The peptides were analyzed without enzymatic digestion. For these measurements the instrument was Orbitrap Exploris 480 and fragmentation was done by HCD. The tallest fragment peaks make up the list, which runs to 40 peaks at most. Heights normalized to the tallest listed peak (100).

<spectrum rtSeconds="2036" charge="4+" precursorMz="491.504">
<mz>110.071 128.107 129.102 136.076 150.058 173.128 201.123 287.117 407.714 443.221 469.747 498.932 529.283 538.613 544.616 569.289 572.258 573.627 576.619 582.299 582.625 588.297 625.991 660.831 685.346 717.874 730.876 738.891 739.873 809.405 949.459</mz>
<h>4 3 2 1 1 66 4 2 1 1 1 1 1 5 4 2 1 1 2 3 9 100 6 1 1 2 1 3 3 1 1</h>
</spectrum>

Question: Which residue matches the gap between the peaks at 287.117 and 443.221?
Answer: The spacing of 156.104 matches arginine (R), whose residue mass is 156.101.

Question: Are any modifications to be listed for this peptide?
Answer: Nope.

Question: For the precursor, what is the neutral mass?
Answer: Subtract 1.00728 from the m/z and multiply the result by 4: 1961.987 Da.

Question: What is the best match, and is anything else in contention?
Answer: {"SIGARSQSARTYLERHM": 0.99}

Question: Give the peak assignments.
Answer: 588.297 = y15+++, 173.128 = a2+, 625.991 = y16+++, 201.123 = b2+, 110.071 = imm(H), 569.289 = y14+++, 287.117 = y2+, 809.405 = y13-NH3++, 136.076 = imm(Y), 150.058 = y1+, 443.221 = y3+, 685.346 = y5+, 949.459 = y7+, 469.747 = y16++++, 572.258 = y4+